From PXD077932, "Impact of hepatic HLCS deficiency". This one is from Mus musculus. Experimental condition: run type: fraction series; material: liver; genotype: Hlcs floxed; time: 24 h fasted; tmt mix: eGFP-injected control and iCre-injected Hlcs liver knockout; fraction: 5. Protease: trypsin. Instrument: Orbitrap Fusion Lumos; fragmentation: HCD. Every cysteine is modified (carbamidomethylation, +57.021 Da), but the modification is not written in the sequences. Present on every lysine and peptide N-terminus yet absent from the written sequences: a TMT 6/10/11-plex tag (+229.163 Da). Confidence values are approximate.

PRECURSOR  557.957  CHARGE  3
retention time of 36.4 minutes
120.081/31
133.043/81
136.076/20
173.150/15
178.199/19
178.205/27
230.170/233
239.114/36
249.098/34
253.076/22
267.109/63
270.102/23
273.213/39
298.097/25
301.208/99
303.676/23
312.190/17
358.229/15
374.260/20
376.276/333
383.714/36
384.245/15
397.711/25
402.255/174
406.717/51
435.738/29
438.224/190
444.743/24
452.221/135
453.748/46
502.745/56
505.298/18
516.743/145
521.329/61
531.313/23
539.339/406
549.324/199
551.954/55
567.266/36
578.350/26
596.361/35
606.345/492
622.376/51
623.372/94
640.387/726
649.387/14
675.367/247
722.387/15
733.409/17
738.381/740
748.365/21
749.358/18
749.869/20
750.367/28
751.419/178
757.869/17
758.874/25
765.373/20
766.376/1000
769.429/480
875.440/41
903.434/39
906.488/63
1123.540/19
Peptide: ATFGCHETYK - very strong, 99%
Calculated monoisotopic mass: 1670.8492 Da | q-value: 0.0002 | Neutral mass: 1670.849 Da | Order not shown by the fragments: none
Marked peaks:
376.276	y1+ +K
539.339	y2+ +Y
640.387	y3+ +T
769.429	y4+ +E
906.488	y5+ +H
453.748	y5++
1123.540	y7+ +GC
301.208	b1+ +A
402.255	b2+ +T
549.324	b3+ +F
606.345	b4+ +G
766.376	b5+ +C
903.434	b6+ +H
452.221	b6++
516.743	b7++ +E
567.266	b8++ +T
622.376	y3-H2O+
751.419	y4-H2O+
444.743	y5-H2O++
384.245	b2-H2O+
531.313	b3-H2O+
748.365	b5-H2O+
273.213	a1+
374.260	a2+
521.329	a3+
578.350	a4+
738.381	a5+
875.440	a6+
551.954	precursor-H2O+++
239.114	HE-CO internal
249.098	HE-H2O internal
267.109	HE internal
270.102	CH-CO internal
298.097	CH internal
120.081	F immonium
133.043	C(cam) immonium
136.076	Y immonium
230.170	tag ion